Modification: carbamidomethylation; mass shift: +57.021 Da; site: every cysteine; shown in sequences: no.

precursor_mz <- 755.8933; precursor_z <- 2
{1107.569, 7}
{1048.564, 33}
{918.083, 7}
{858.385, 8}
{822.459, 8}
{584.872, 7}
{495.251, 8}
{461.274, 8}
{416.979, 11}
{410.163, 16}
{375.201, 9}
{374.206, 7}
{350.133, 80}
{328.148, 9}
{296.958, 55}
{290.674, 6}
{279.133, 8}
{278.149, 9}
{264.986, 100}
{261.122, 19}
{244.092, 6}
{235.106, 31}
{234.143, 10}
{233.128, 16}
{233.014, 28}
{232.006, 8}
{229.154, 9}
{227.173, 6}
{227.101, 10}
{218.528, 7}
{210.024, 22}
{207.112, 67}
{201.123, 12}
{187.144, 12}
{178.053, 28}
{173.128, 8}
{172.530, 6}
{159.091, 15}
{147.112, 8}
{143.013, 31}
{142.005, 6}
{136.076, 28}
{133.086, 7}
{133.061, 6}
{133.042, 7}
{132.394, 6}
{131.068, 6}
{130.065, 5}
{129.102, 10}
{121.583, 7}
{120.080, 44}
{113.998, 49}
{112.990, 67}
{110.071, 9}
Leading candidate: SFDLPETLFNISK [99%]
Error: +0.4 ppm; Intensity explained: 31%; Bond coverage: 7 of 12; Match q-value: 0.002; Neutral mass: 1509.772 Da; Peptide ends: one end was not made by the enzyme
Labelled peaks:
{1107.569, 7} ?
{1048.564, 33} y9+
{918.083, 7} ?
{858.385, 8} ?
{822.459, 8} y7+
{584.872, 7} ?
{495.251, 8} ?
{461.274, 8} y4+
{416.979, 11} ?
{410.163, 16} ?
{375.201, 9} internal-LFN
{374.206, 7} ?
{350.133, 80} b3+
{328.148, 9} internal-PET
{296.958, 55} ?
{290.674, 6} ?
{279.133, 8} ?
{278.149, 9} ?
{264.986, 100} ?
{261.122, 19} ?
{244.092, 6} ?
{235.106, 31} b2+
{234.143, 10} y2+
{233.128, 16} ?
{233.014, 28} ?
{232.006, 8} ?
{229.154, 9} ?
{227.173, 6} ?
{227.101, 10} ?
{218.528, 7} ?
{210.024, 22} ?
{207.112, 67} a2+
{201.123, 12} ?
{187.144, 12} ?
{178.053, 28} ?
{173.128, 8} ?
{172.530, 6} ?
{159.091, 15} ?
{147.112, 8} y1+
{143.013, 31} ?
{142.005, 6} ?
{136.076, 28} ?
{133.086, 7} ?
{133.061, 6} ?
{133.042, 7} ?
{132.394, 6} ?
{131.068, 6} ?
{130.065, 5} ?
{129.102, 10} y1-H2O+
{121.583, 7} ?
{120.080, 44} F immonium
{113.998, 49} ?
{112.990, 67} ?
{110.071, 9} ?

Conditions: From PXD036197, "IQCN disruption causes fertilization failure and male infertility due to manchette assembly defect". Species: Mus musculus. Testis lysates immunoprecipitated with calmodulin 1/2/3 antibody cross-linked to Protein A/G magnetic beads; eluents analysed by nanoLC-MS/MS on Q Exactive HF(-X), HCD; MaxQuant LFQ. Conditions of this sample: strain: C57BL/6J; material: testis; time: 8 weeks of age; extract: calmodulin immunoprecipitation eluate. The protein sample was treated with trypsin for digestion. Tandem mass spectra were obtained on Q Exactive HF. Where isotope peaks gave a fragment's charge, it was converted to its singly charged m/z.